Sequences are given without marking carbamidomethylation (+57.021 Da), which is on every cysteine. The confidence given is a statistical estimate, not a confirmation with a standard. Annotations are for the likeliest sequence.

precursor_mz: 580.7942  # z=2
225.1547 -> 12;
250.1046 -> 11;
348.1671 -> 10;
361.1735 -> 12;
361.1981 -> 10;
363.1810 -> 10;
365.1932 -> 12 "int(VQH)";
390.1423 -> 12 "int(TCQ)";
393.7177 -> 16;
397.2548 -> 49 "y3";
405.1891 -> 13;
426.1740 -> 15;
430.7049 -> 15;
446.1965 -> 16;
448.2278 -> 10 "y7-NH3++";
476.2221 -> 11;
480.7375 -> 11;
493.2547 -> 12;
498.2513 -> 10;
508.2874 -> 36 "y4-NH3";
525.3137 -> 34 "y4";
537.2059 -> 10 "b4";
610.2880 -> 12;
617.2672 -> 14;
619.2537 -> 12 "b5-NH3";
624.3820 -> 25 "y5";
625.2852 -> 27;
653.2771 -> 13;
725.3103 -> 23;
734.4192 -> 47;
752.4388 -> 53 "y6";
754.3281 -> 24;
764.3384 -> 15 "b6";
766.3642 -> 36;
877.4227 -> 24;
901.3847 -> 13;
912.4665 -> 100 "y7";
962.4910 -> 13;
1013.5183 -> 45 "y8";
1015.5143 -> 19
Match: FTCQVQHIK
Confidence: very strong, 99%
Calculated monoisotopic mass: 1159.5808 Da; Explained intensity: 48%; Observed mass: 1159.574 Da; Order taken from the database: H7-K9

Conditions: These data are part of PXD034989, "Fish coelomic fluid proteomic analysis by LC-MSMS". Protein cleavage by trypsin. These spectra were measured on timsTOF Pro.